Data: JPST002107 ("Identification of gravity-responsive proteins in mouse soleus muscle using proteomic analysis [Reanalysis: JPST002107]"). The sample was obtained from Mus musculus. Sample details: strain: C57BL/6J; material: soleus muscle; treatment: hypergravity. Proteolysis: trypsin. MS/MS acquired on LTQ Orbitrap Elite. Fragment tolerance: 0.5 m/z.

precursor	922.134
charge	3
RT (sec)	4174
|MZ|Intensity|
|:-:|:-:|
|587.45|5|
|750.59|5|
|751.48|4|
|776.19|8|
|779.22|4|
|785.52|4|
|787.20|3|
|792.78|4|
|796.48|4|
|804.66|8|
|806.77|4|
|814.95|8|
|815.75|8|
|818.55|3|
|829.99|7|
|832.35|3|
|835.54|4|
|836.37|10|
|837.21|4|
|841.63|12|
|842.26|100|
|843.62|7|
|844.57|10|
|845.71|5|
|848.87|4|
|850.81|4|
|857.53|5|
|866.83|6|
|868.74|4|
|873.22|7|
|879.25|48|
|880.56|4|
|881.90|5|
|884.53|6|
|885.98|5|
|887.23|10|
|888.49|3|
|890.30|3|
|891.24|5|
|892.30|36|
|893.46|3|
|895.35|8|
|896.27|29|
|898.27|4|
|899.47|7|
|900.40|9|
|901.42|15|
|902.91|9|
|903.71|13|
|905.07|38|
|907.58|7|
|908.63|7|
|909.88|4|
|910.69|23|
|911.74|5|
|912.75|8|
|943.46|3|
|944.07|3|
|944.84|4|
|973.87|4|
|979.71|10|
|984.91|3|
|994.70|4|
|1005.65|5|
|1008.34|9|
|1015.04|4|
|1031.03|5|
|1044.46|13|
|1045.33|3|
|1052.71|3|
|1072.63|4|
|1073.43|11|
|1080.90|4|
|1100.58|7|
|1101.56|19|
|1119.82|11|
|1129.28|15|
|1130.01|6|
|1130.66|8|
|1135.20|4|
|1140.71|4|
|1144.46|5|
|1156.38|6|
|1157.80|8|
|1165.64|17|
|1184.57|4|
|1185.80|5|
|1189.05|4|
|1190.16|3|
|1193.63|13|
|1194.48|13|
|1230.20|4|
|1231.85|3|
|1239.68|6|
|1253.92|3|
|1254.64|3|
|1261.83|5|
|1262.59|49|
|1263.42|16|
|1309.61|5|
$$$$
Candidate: IQHELEEAEERADIAESQVNK(cam)LR (prob. 0.35); alternatively IQHELEEAE(cam)ERADIAESQVNKLR (prob. 0.10); alternatively IQHELEEAEERAD(cam)IAESQVNKLR (prob. 0.05); alternatively LQHELEEAEERAD(cam)IAESQVNKLR (prob. 0.05)
Identified fragments (top candidate): [(1262.59, "y(21)^2"), (879.25, "b(7)"), (1101.56, "y(9)"), (901.42, "y(7)"), (1129.28, "y(19)^2"), (1193.63, "y(20)^2"), (1008.34, "y(17)^2"), (776.19, "b(13)^2")]